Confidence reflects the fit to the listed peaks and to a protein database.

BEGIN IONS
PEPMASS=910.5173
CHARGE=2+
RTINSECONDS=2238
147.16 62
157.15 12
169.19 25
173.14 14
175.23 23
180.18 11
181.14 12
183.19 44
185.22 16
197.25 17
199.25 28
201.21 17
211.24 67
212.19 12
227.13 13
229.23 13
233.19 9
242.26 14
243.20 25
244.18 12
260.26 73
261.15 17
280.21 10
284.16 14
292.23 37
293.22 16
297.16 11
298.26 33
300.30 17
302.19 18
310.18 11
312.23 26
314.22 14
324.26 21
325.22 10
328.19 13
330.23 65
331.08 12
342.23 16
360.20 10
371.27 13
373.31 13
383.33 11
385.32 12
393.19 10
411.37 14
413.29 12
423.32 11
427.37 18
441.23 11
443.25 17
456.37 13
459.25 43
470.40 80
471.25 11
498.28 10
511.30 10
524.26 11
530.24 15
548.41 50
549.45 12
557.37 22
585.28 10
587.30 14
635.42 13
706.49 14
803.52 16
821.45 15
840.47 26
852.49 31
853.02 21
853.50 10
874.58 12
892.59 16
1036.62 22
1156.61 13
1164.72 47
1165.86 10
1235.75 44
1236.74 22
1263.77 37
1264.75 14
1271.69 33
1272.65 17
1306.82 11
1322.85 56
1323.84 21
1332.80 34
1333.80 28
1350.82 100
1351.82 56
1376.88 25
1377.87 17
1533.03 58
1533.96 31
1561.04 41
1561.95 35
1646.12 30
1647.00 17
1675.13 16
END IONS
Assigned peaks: 147.16 (y1 +K), 260.26 (y2 +I), 373.31 (y3 +L), 470.40 (y4 +P), 557.37 (y5 +S), 330.23 (b3 +(ac)-SSL), 459.25 (b4 +E), 530.24 (b5 +A), 587.30 (b6 +G), 840.47 (b8 +PR), 1036.62 (b10 +PV), 1164.72 (b11 +Q), 1263.77 (b12 +V), 1350.82 (b13 +S), 1561.04 (b15 +PL), 242.26 (y2-18), 243.20 (y2-17), 312.23 (b3-18), 441.23 (b4-18), 1332.80 (b13-18), 302.19 (a3), 471.25 (y4 M+1), 1165.86 (b11 M+1), 1264.75 (b12 M+1), 1333.80 (b13-18 M+1), 1351.82 (b13 M+1), 1561.95 (b15 M+1)
Candidates, best first:
1. (ac)-SSLEAGPRPVQVSPLIK, probability 99%
Modifications: acetylation on the N-terminus | Elemental formula: C81H138N22O25 | Mass error: -0.2 ppm | Matched intensity: 40% | Bond coverage: 12 of 16 | Source protein: ATP synthase F(0) complex subunit e, mitochondrial (551861, A0A7M7RB51)

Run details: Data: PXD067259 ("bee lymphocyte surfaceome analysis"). The sample analysed here came from Apis mellifera. Conditions of this sample: material: hemocytes; extract: cell-surface tryptic shaving peptides. Protein cleavage by trypsin. Fragmentation: HCD; instrument: Orbitrap Exploris 240. Fragment tolerance: 0.5 m/z.